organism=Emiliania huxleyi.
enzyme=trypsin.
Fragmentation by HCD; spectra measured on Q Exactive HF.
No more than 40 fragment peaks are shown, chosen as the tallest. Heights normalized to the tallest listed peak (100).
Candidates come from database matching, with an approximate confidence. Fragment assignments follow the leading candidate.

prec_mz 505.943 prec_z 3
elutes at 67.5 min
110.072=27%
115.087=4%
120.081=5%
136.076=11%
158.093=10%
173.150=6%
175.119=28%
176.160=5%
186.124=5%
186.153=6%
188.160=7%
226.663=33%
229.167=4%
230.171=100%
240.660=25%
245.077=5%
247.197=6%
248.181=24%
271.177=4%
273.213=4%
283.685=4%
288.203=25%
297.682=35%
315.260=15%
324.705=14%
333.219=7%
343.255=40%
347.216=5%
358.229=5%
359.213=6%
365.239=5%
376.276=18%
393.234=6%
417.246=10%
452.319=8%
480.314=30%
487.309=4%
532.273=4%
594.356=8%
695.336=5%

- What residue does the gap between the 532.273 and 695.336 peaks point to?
  For a gap of 163.063, the match is tyrosine (Y), with residue mass 163.063.

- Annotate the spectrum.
  175.119 (y1), 288.203 (y2), 417.246 (y3), 532.273 (y4), 695.336 (y5), 343.255 (b1), 480.314 (b2), 240.660 (b2^2), 594.356 (b3), 297.682 (b3^2), 347.216 (b4^2), 158.093 (y1-NH3), 271.177 (y2-NH3), 315.260 (a1), 452.319 (a2), 245.077 (int. DE), 110.072 (H immonium), 136.076 (Y immonium), 230.171 (whole tag)

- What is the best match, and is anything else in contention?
  [TMT6plex]-LHNVQYDELR
Probability: 99%
Alternatives: none close

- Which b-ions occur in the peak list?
  b1, b2, b3 and b4.